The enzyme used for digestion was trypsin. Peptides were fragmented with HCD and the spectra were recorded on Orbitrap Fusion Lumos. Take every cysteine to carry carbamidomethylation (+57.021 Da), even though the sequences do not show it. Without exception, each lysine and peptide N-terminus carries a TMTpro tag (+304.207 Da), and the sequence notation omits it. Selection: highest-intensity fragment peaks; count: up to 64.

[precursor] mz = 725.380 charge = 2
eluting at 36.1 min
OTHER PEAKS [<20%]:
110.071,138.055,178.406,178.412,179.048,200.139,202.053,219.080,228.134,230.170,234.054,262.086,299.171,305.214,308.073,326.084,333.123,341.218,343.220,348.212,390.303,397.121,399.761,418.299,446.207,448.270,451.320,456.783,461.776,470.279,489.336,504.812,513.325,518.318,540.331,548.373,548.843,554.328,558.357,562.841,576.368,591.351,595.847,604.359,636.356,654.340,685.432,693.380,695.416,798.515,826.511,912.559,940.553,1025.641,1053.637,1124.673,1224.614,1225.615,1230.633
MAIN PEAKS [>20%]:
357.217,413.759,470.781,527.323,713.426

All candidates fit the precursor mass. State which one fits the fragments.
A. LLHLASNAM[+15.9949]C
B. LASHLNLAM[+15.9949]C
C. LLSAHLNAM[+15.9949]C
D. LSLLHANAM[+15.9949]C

Final answer: B, LASHLNLAM[+15.9949]C.

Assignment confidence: very high, 99%
Matched peaks: [(179.05, "y1"), (326.08, "y2"), (397.12, "y3"), (418.30, "b1"), (489.34, "b2"), (576.37, "b3"), (713.43, "b4"), (826.51, "b5"), (413.76, "b5²⁺"), (940.55, "b6"), (470.78, "b6²⁺"), (1053.64, "b7"), (527.32, "b7²⁺"), (1124.67, "b8"), (562.84, "b8²⁺"), (636.36, "b9²⁺"), (262.09, "y2-CH4SO"), (308.07, "y2-H2O"), (333.12, "y3-CH4SO"), (446.21, "y4-CH4SO"), (558.36, "b3-H2O"), (695.42, "b4-H2O"), (461.78, "b6-H2O²⁺"), (518.32, "b7-H2O²⁺"), (554.33, "b8-NH3²⁺"), (390.30, "a1"), (548.37, "a3"), (685.43, "a4"), (798.52, "a5"), (912.56, "a6"), (1025.64, "a7"), (693.38, "p-CH4SO²⁺"), (200.14, "int(LN-CO)"), (219.08, "int(AM[+15.9949])"), (228.13, "int(LN)"), (299.17, "int(NLA)"), (341.22, "int(LNL)"), (110.07, "imm. H"), (305.21, "whole tag")]